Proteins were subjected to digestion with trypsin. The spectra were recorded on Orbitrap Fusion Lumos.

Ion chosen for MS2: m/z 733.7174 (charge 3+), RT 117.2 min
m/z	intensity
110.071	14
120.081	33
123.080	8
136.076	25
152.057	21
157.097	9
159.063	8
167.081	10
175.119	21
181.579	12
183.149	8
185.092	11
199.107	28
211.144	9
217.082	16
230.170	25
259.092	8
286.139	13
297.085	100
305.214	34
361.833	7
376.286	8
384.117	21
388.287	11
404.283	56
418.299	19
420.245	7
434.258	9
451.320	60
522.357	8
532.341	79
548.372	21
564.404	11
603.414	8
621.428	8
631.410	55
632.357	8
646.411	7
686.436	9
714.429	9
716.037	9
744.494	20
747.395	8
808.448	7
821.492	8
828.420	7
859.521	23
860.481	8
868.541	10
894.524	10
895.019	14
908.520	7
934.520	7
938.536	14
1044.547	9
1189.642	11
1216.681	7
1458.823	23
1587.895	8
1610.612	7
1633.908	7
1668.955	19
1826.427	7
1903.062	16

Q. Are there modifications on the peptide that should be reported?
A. Yes. The peptide carries the following: a TMTpro tag on the N-terminus and phosphorylation on T16.

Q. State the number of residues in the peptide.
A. 16 residues in total.

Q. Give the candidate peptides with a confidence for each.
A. (+304.21)-VQVLDTNDLRPLFSPT(+79.97)
Reliability: fairly high, 85%
Alternative assignments: (+304.21)-VQVLDTNDLRPLFS(+79.97)PT - very low, 10%
Same sequence; the site is what is uncertain.

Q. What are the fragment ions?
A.
297.085,y2
384.117,y3
404.283,b1
532.341,b2
631.410,b3
744.494,b4
859.521,b5
1189.642,b8
1458.823,b10
1668.955,b12
908.520,b13++
1903.062,b14
199.107,y2-H3PO4
286.139,y3-H3PO4
376.286,a1
603.414,a3
157.097,internal-SP-CO
167.081,internal-SP-H2O
183.149,internal-PL-CO
185.092,internal-SP
211.144,internal-PL
217.082,internal-DT
120.081,Imm-F
305.214,whole tag

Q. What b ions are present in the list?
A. b1, b2, b3, b4, b5, b8, b10, b12, b13 and b14.

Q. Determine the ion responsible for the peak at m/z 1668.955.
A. m/z 1668.955 = b12; the first 12 residues (VQVLDTNDLRPL), charge 1+.

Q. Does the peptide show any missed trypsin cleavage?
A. There are none.

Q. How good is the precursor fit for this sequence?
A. The mass error is -0.2 ppm, as the calculated m/z is 733.7176.